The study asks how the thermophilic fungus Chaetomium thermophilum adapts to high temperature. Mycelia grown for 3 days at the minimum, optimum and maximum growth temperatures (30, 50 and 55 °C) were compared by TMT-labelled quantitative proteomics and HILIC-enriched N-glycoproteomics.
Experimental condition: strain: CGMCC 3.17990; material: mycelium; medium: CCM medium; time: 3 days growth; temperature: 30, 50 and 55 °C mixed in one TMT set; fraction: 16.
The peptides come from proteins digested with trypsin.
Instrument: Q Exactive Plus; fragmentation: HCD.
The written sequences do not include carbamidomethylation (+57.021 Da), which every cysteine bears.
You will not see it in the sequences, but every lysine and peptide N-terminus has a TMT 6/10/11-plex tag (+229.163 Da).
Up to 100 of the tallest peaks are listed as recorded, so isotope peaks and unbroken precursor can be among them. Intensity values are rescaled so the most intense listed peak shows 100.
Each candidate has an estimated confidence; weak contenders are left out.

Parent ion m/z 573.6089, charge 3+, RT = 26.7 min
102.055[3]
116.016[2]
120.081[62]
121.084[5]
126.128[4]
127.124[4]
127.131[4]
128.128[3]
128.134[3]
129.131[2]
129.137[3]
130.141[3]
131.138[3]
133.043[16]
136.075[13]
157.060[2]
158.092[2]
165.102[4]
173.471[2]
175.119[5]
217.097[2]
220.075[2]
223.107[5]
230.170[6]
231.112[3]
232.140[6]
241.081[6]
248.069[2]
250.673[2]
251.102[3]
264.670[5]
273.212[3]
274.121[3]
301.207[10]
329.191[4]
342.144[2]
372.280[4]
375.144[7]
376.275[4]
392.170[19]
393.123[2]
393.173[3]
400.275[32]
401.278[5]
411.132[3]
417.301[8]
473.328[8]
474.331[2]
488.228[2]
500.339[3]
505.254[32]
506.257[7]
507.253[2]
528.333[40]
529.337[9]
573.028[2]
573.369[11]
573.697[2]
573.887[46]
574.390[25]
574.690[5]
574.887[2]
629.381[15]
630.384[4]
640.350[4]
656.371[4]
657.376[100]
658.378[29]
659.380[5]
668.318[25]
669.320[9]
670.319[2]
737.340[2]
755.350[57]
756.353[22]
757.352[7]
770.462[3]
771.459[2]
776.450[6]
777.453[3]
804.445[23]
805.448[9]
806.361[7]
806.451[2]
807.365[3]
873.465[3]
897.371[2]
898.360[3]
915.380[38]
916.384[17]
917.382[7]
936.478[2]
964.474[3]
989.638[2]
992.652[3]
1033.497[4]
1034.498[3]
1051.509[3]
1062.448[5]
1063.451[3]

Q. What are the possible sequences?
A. AVQEFCSYLCGR, probability 0.99

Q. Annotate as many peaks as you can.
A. 102.055 = E immonium; 120.081 = F immonium; 121.084 = F immonium isotope; 126.128 = reporter ion; 127.124 = reporter ion; 127.131 = reporter ion; 128.128 = reporter ion; 128.134 = reporter ion; 129.131 = reporter ion; 129.137 = reporter ion; 130.141 = reporter ion; 131.138 = reporter ion; 133.043 = C(cam) immonium; 136.075 = Y immonium; 158.092 = y1-NH3; 175.119 = y1; 220.075 = int(CS-CO); 223.107 = int(SY-CO); 230.170 = tag ion; 232.140 = y2; 248.069 = int(CS); 251.102 = int(SY); 273.212 = a1; 274.121 = int(LC); 301.207 = b1; 372.280 = a2; 375.144 = y3-NH3; 392.170 = y3; 393.123 = int(CSY-H2O); 393.173 = y3 isotope; 400.275 = b2; 401.278 = b2 isotope; 411.132 = int(CSY); 488.228 = y4-NH3; 500.339 = a3; 505.254 = y4; 506.257 = y4 isotope; 528.333 = b3; 529.337 = b3 isotope; 629.381 = a4; 630.384 = a4 isotope; 640.350 = b4-NH3; 657.376 = b4; 658.378 = b4 isotope; 659.380 = b4 2nd isotope; 668.318 = y5; 669.320 = y5 isotope; 670.319 = y5 2nd isotope; 737.340 = y6-H2O; 755.350 = y6; 756.353 = y6 isotope; 757.352 = y6 2nd isotope; 776.450 = a5; 777.453 = a5 isotope; 804.445 = b5; 805.448 = b5 isotope; 806.451 = b5 2nd isotope; 897.371 = y7-H2O; 898.360 = y7-NH3; 915.380 = y7; 916.384 = y7 isotope; 917.382 = y7 2nd isotope; 936.478 = a6; 964.474 = b6; 1033.497 = b7-H2O; 1034.498 = b7-H2O isotope; 1051.509 = b7; 1062.448 = y8; 1063.451 = y8 isotope

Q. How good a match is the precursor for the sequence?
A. Computed m/z 573.6112, giving -4.1 ppm error.

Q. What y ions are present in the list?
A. y1, y2, y3, y4, y5, y6, y7 and y8.